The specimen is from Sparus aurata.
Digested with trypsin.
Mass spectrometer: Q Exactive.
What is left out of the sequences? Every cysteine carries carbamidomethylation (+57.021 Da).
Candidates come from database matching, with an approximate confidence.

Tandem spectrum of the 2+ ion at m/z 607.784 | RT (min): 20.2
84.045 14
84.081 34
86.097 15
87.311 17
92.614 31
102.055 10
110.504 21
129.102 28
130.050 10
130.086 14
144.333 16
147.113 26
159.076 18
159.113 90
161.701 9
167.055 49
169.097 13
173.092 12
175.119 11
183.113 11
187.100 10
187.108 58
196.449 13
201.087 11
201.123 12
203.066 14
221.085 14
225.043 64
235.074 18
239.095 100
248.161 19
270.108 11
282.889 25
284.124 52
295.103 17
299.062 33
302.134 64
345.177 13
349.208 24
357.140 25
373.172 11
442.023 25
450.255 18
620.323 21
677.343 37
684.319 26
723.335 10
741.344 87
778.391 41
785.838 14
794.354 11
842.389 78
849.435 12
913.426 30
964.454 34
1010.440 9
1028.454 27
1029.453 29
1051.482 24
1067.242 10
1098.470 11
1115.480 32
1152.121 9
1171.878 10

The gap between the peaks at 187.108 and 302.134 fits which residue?
They sit 115.026 apart, and that matches aspartate (D) (residue mass 115.027).

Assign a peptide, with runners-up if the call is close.
VSDATGSM(+15.99)TTTK, 0.99

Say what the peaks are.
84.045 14 none
84.081 34 K-NH3 immonium
86.097 15 none
87.311 17 none
92.614 31 none
102.055 10 none
110.504 21 none
129.102 28 y1-H2O
130.050 10 none
130.086 14 y1-NH3
144.333 16 none
147.113 26 y1
159.076 18 internal TG
159.113 90 a2
161.701 9 none
167.055 49 none
169.097 13 b2-H2O
173.092 12 internal AT
175.119 11 none
183.113 11 none
187.100 10 none
187.108 58 b2
196.449 13 none
201.087 11 none
201.123 12 none
203.066 14 internal SD
221.085 14 none
225.043 64 none
235.074 18 internal SM(+15.99)
239.095 100 none
248.161 19 y2
270.108 11 none
282.889 25 none
284.124 52 b3-H2O
295.103 17 none
299.062 33 none
302.134 64 b3
345.177 13 a4
349.208 24 y3
357.140 25 none
373.172 11 b4
442.023 25 none
450.255 18 y4
620.323 21 y6-CH4SO
677.343 37 y7-CH4SO
684.319 26 y6
723.335 10 y7-H2O
741.344 87 y7
778.391 41 y8-CH4SO
785.838 14 none
794.354 11 none
842.389 78 y8
849.435 12 y9-CH4SO
913.426 30 y9
964.454 34 y10-CH4SO
1010.440 9 y10-H2O
1028.454 27 y10
1029.453 29 y10 M+1
1051.482 24 y11-CH4SO
1067.242 10 none
1098.470 11 y11-NH3
1115.480 32 y11
1152.121 9 none
1171.878 10 none

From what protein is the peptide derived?
Macrophage-capping protein (CAPG, A0A671VU84), residues 266 to 277.

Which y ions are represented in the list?
y1, y2, y3, y4, y6, y7, y8, y9, y10 and y11.

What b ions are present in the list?
b2, b3 and b4.